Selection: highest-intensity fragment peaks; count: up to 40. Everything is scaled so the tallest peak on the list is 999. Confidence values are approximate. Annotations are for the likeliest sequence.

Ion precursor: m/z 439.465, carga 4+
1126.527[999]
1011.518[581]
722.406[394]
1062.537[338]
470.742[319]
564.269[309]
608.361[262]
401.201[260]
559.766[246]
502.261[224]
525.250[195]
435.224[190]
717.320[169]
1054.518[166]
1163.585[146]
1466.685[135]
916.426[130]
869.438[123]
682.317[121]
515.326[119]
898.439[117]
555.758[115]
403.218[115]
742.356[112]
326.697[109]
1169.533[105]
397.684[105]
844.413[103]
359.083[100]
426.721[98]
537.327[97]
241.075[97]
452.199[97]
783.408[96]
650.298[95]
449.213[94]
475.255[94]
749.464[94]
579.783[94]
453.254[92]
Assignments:
- y4, 537.327
- y5, 608.361
- y6, 722.406
- y7, 869.438
- y7²⁺, 435.224
- y8²⁺, 470.742
- y9, 1011.518
- y10, 1126.527
- y13²⁺, 742.356
- b4, 401.201
- y10-CH4SO, 1062.537
- y13-NH3, 1466.685
Peptide matches:
#1 ATVEEVDAAM[Oxidation]NARPHK, 99%
Mods: oxidation on M10
Cleavages seen: 9 of 15
Measured neutral mass: 1753.831 Da
Peptide ends: one end was not made by the enzyme
Order not fixed by the main ion series: A1-V3, E5-V6, R13-K16

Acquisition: Sample species: Homo sapiens. Conditions of this sample: material: esophageal biopsy. Peptides were produced with trypsin as the protease. Run on timsTOF Pro 2.